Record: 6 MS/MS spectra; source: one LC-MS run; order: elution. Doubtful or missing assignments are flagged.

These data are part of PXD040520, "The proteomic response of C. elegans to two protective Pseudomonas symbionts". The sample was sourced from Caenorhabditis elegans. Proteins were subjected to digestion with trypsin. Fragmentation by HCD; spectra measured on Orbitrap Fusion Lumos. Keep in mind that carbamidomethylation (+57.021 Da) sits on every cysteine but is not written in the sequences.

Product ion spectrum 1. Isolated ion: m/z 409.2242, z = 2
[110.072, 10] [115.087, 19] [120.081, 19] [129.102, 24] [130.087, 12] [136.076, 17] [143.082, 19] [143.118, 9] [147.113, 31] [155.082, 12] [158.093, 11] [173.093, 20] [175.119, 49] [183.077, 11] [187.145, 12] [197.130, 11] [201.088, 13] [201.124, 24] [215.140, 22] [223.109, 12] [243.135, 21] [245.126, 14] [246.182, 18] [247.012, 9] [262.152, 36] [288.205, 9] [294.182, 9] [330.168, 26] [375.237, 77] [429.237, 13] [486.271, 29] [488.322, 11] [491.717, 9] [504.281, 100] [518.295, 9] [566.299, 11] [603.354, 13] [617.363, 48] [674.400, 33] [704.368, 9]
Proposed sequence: EALELSR - 90%
Assigned peaks:
- y1-NH3+, 158.093
- a2+, 173.093
- y1+, 175.119
- b2-H2O+, 183.077
- b2+, 201.088
- int(LS), 201.124
- int(LE-CO), 215.140
- int(LE), 243.135
- y2-NH3+, 245.126
- y2+, 262.152
- int(ELS), 330.168
- y3+, 375.237
- y4-H2O+, 486.271
- y4+, 504.281
- y5+, 617.363

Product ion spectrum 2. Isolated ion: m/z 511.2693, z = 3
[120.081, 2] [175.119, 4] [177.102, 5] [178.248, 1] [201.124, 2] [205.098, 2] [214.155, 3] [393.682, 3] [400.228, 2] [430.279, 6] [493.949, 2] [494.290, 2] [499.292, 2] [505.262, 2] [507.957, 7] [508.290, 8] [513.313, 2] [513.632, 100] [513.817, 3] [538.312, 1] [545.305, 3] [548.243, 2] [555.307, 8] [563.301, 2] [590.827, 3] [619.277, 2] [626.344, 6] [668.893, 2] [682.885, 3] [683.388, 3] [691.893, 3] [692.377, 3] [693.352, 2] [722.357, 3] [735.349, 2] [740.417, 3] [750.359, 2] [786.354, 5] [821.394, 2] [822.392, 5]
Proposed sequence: not identified

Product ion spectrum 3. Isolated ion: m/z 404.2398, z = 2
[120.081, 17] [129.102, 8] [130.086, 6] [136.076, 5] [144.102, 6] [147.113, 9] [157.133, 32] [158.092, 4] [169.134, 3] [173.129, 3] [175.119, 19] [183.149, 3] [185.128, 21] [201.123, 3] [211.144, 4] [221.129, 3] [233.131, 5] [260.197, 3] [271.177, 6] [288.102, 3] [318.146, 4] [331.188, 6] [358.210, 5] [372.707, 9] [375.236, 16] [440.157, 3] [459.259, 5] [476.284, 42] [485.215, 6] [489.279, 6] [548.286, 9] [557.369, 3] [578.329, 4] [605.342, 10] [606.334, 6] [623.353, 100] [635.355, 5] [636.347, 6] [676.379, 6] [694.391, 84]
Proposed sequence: IAFTSIR - 90%
Assigned peaks:
- imm. F, 120.081
- a2+, 157.133
- y1-NH3+, 158.092
- int(SI-CO), 173.129
- y1+, 175.119
- b2+, 185.128
- int(SI), 201.123
- y2-NH3+, 271.177
- y3-NH3+, 358.210
- y3+, 375.236
- y4-NH3+, 459.259
- y4+, 476.284
- y5-H2O+, 605.342
- y5+, 623.353
- y6-H2O+, 676.379
- y6+, 694.391

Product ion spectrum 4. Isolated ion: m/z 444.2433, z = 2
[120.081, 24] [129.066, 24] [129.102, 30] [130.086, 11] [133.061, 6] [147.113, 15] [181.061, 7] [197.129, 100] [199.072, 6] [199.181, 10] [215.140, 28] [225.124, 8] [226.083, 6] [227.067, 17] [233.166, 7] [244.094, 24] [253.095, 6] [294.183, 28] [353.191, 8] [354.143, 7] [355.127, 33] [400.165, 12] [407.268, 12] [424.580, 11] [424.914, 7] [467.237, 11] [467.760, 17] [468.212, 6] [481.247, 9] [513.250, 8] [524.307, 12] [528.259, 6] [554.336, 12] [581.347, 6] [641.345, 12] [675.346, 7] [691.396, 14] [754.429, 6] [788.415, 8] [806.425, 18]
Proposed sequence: not identified

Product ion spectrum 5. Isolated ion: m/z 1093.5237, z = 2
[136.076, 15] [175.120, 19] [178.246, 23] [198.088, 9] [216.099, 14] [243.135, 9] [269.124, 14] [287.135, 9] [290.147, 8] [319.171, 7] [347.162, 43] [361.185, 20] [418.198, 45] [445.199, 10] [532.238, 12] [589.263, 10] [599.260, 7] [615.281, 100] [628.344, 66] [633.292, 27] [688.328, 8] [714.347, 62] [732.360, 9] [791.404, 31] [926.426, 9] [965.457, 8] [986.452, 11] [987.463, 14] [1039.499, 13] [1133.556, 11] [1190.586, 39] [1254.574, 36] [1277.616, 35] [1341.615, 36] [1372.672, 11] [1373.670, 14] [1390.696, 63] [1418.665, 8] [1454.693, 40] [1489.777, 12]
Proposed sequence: unknown

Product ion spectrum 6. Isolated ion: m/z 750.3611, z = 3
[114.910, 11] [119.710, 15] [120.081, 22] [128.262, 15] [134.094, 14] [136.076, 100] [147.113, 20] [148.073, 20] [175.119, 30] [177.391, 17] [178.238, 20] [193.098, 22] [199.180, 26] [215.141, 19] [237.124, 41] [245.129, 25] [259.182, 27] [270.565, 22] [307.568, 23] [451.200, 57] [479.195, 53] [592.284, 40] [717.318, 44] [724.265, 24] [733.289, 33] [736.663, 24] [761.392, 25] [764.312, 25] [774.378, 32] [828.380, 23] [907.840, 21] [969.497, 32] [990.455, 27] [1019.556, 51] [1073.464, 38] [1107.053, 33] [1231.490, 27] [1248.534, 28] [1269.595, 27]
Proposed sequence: no reliable match